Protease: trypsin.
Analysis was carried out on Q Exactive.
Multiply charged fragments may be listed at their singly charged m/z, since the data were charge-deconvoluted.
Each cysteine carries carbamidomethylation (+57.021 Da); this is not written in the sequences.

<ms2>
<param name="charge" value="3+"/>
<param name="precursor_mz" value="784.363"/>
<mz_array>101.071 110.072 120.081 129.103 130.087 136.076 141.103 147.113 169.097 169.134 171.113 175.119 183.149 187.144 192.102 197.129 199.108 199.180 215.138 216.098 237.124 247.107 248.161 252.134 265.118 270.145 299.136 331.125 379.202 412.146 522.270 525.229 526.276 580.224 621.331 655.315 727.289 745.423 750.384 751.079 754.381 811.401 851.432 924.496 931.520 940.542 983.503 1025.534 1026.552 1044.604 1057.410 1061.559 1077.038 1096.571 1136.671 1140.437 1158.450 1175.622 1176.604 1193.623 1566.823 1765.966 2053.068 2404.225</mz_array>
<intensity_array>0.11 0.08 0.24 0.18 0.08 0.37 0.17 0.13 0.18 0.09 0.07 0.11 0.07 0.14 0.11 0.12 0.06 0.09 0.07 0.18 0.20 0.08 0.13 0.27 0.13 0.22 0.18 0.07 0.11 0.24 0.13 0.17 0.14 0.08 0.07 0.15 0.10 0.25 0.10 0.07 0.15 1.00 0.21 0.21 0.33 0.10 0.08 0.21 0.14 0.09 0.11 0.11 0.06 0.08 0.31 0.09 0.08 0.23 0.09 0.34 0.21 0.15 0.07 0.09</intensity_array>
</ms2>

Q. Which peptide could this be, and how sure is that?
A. YTADEFSQDTPATIGVEFMTK
Confidence: 0.99

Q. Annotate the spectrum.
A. Imm-Q = 101.071, Imm-F = 120.081, y1-18 = 129.103, y1-17 = 130.087, Imm-Y = 136.076, int PA-28 = 141.103, y1 = 147.113, int PA = 169.097, int IG = 171.113, int TI-28 = 187.144, int TI-18 = 197.129, int TP = 199.108, int TI = 215.138, int SQ = 216.098, a2 = 237.124, b2-18 = 247.107, y2 = 248.161, int TPA-18 = 252.134, b2 = 265.118, int TPA = 270.145, int SQD = 331.125, y3 = 379.202, b5 = 580.224, y5 = 655.315, b6 = 727.289, y6 = 754.381, y7 = 811.401, y9 = 1025.534, b9 = 1057.410, y10 = 1096.571, b10 = 1158.450, y11-18 = 1175.622, y11-17 = 1176.604, y11 = 1193.623

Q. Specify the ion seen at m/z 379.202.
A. m/z 379.202 is due to y3, that is, the last 3 residues (MTK), charge 1+.